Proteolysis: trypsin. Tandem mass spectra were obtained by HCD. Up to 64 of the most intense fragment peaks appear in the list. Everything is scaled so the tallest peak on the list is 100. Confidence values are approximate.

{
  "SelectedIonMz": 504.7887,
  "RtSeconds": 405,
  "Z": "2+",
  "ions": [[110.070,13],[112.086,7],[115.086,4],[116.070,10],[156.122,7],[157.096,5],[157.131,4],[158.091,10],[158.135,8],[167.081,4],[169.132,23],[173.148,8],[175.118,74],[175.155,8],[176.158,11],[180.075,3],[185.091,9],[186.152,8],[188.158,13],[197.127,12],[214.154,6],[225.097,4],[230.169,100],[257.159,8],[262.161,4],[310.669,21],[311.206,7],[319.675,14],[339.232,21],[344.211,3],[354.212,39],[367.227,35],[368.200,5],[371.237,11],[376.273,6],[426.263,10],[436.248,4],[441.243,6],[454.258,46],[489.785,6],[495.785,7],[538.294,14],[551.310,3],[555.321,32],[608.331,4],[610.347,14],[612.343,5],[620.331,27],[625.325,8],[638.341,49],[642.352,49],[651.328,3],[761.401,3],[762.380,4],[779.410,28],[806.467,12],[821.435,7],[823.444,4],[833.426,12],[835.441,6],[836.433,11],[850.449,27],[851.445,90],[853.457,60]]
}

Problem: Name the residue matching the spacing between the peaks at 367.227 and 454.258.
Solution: The two peaks differ by 87.031; this matches serine (S), residue mass 87.032.

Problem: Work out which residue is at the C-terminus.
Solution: Arginine (R)

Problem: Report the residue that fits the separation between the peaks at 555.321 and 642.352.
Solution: Peak-to-peak difference 87.031; matches serine (S), residue mass 87.032.

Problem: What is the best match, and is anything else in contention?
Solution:
  [TMT6plex]-HSPSPVR: 0.98

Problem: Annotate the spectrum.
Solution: 110.070 imm. H, 112.086 imm. R-NH3, 157.096 int. SP-CO, 158.091 y1-NH3, 167.081 int. SP-H2O, 169.132 int. PV-CO, 175.118 y1, 185.091 int. SP, 197.127 int. PV, 230.169 cleaved tag, 257.159 y2-NH3, 310.669 b4-H2O²⁺, 319.675 b4²⁺, 339.232 a1, 354.212 y3-NH3, 367.227 b1, 368.200 b5²⁺, 371.237 y3, 426.263 a2, 436.248 b2-H2O, 441.243 y4-NH3, 454.258 b2, 495.785 precursor-H2O²⁺, 538.294 y5-NH3, 551.310 b3, 555.321 y5, 610.347 a4, 620.331 b4-H2O, 625.325 y6-NH3, 638.341 b4, 642.352 y6

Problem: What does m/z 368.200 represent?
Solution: The annotation at m/z 368.200 is b5²⁺, which stands for the first 5 residues (HSPSP), charge 2+.

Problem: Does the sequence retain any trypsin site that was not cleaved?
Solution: Missed sites: 0.

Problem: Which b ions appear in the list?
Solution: b1, b2, b3, b4 and b5.

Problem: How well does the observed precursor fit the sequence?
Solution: That is an error of -8.6 ppm, since the calculated m/z is 504.7930.